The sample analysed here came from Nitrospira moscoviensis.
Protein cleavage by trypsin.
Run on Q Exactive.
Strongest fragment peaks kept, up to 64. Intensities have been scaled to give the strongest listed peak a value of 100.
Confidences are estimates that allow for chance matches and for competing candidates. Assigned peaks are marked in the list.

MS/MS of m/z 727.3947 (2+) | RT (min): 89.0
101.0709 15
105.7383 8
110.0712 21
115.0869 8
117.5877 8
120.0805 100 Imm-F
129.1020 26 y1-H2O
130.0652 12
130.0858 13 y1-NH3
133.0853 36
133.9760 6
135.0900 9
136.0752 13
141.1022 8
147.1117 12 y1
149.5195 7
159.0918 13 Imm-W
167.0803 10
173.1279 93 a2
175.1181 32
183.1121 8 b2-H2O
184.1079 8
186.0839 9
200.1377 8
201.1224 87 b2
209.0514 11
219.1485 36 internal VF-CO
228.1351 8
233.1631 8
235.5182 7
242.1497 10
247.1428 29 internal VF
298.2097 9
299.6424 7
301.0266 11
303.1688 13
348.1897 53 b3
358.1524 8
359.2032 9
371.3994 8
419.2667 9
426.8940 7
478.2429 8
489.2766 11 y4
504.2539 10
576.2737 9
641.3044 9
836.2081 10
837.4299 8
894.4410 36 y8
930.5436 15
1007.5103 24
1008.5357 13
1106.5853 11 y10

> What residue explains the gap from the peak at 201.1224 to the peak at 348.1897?
The residue mass of phenylalanine (F) is 147.0684, which matches the gap of 147.0673.

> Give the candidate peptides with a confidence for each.
TVFVIGSFNGWVK [confident, 99%]

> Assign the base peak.
At m/z 120.0805: Imm-F, corresponding to the immonium ion of phenylalanine.